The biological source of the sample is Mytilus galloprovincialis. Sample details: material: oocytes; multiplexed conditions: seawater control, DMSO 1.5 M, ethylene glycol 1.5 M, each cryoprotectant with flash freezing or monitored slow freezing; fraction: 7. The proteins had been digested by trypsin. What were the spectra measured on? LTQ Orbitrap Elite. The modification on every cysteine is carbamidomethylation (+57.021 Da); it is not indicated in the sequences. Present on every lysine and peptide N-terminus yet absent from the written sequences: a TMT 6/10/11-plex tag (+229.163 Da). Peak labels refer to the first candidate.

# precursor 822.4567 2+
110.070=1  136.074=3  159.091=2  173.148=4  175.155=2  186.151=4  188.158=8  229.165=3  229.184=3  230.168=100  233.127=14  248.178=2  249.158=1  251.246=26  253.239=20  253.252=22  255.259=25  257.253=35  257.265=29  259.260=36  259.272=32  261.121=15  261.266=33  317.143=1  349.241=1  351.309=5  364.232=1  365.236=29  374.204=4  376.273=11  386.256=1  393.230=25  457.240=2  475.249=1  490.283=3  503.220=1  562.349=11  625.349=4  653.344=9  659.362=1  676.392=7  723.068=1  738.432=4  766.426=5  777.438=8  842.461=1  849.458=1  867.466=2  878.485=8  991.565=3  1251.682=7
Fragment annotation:
376.273  y1+ +K
562.349  y2+ +W
676.392  y3+ +N
777.438  y4+ +T
878.485  y5+ +T
991.565  y6+ +L
1251.682  y8+ +PY
393.230  b1+ +Y
490.283  b2+ +P
653.344  b3+ +Y
766.426  b4+ +L
867.466  b5+ +T
659.362  y3-NH3+
849.458  b5-H2O+
365.236  a1+
625.349  a3+
738.432  a4+
317.143  internal-TTN
374.204  internal-PYL
475.249  internal-PYLT
503.220  internal-TTNW
136.074  imm(Y)
159.091  imm(W)
230.168  intact tag
Possible identities:
  YPYLTTNWK | very strong
Mods: only the fixed ones
Monoisotopic mass: 1642.9125 Da
Intensity explained: 44%
Neutral mass: 1642.899 Da